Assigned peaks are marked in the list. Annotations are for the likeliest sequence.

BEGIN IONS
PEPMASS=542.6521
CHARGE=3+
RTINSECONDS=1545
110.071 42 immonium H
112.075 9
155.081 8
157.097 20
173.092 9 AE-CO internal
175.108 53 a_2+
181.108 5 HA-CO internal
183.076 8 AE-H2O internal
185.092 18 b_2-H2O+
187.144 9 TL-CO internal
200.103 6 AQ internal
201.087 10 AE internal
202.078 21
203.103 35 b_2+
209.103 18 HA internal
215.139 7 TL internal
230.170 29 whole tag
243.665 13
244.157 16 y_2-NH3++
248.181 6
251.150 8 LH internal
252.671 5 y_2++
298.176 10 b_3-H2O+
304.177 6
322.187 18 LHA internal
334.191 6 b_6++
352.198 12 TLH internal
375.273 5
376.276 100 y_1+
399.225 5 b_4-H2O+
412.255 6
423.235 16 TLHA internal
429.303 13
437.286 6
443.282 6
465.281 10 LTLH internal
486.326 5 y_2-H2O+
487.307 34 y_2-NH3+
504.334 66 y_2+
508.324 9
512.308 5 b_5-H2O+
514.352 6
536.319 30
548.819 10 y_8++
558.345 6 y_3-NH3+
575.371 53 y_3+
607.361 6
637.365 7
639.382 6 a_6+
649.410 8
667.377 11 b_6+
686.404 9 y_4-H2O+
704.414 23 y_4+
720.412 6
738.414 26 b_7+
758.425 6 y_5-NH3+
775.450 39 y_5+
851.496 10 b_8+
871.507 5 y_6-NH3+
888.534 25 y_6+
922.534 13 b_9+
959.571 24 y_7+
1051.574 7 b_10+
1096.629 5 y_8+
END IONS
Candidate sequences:
* TTLTLHAIAEAQK(+229.16) [very strong]
Theoretical neutral mass: 1624.9351 Da | Mass error: -0.4 ppm | Share of listed intensity explained: 81%

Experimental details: Sample: Chryseobacterium sp. P567. Experimental condition: strain: WX1; material: cells; time: 24 h; medium: doxycycline degradation medium. The peptides come from proteins digested with trypsin. Tandem mass spectra were obtained on Orbitrap Exploris 480 by means of HCD fragmentation.